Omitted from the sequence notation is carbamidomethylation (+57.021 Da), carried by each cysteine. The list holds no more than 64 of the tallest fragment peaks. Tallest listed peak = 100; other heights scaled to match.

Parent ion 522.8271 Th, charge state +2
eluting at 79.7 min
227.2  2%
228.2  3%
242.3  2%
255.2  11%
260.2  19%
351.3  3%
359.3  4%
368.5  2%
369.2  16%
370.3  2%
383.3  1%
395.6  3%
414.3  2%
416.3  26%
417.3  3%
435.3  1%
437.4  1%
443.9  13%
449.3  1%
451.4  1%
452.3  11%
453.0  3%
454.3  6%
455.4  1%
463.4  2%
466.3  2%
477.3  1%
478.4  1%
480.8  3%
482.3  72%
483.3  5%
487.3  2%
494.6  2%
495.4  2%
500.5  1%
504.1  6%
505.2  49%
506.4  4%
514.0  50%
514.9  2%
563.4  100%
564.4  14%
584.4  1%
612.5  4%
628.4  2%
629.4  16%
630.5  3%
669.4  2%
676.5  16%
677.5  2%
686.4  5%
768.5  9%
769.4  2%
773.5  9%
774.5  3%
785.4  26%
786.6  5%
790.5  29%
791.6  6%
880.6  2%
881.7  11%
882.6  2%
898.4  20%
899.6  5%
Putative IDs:
- (fo)-ILNIFGVIK - fairly confident, 90%
Intensity explained: 78% | Backbone bonds with an ion: 8 of 8 | Source protein: Transferrin receptor protein 1 (TFRC, P02786) | Residues: 386-394 | Protein's organism: Homo sapiens | Measured neutral mass: 1043.640 Da | Order taken from the database: none
Matched peaks:
- 563.4: y5
- 482.3: b4
- 514.0: prec-H2O++
- 790.5: y7
- 416.3: y4
- 785.4: b7
- 898.4: b8
- 260.2: y2
- 369.2: b3
- 676.5: y6
- 629.4: b5
- 564.4: y5 isotope
- 452.3: y8++
- 255.2: b2
- 768.5: b7-NH3
- 773.5: y7-NH3
- 791.6: y7 isotope
- 686.4: b6
- 483.3: b4 isotope
- 786.6: b7 isotope
- 899.6: b8 isotope
- 359.3: y3
- 612.5: b5-NH3
- 417.3: y4 isotope
- 774.5: y7-NH3 isotope
- 351.3: b3-H2O
- 630.5: b5 isotope
- 880.6: b8-H2O
- 370.3: b3 isotope
- 677.5: y6 isotope
- 769.4: b7-NH3 isotope

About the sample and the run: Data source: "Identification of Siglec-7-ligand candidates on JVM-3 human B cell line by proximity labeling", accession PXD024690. The sample derives from Homo sapiens. The enzyme used for digestion was trypsin. These are CID spectra acquired on LTQ Orbitrap Elite. Fragment tolerance: 0.5 m/z.